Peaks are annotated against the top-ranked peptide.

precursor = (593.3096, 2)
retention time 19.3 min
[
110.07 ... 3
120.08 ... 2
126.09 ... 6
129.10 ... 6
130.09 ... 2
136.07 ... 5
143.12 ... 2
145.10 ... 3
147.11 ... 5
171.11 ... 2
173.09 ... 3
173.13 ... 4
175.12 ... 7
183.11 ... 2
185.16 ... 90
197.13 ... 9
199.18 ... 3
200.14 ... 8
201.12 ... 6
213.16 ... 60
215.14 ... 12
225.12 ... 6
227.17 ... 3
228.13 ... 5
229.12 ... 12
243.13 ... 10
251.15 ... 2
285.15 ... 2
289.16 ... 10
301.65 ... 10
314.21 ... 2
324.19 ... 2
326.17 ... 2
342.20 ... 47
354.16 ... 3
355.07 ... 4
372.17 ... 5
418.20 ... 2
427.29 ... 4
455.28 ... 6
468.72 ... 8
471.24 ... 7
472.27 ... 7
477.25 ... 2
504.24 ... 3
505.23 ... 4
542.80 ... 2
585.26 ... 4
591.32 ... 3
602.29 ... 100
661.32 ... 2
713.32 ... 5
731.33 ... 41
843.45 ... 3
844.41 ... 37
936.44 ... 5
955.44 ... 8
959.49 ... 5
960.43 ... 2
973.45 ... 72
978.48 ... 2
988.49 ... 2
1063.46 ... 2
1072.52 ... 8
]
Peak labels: 175.12 [y1 +R], 289.16 [y2 +N], 418.20 [y3 +E], 505.23 [y4 +S], 602.29 [y5 +P], 301.65 [y5^2+], 731.33 [y6 +E], 844.41 [y7 +I], 973.45 [y8 +E], 1072.52 [y9 +V], 213.16 [b2 +IV], 342.20 [b3 +E], 455.28 [b4 +I], 585.26 [y5-NH3], 713.32 [y6-H2O], 955.44 [y8-H2O], 324.19 [b3-H2O], 185.16 [a2], 314.21 [a3], 427.29 [a4], 201.12 [int(VE-CO)], 215.14 [int(EI-CO)], 225.12 [int(EI-H2O)], 229.12 [int(VE)], 243.13 [int(EI)], 354.16 [int(EIE-H2O)], 372.17 [int(EIE)], 471.24 [int(VEIE)]
Proposed peptides:
- IVEIEPSENR, 0.99
Precursor mass error: +0.8 ppm
Explained intensity: 81%
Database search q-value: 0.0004
Measured neutral mass: 1184.605 Da
Order taken from the database: none

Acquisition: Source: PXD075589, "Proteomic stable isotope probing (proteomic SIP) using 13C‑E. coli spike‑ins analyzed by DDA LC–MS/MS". The peptides result from digestion with trypsin. Spectra from Orbitrap Fusion, fragmentation method HCD.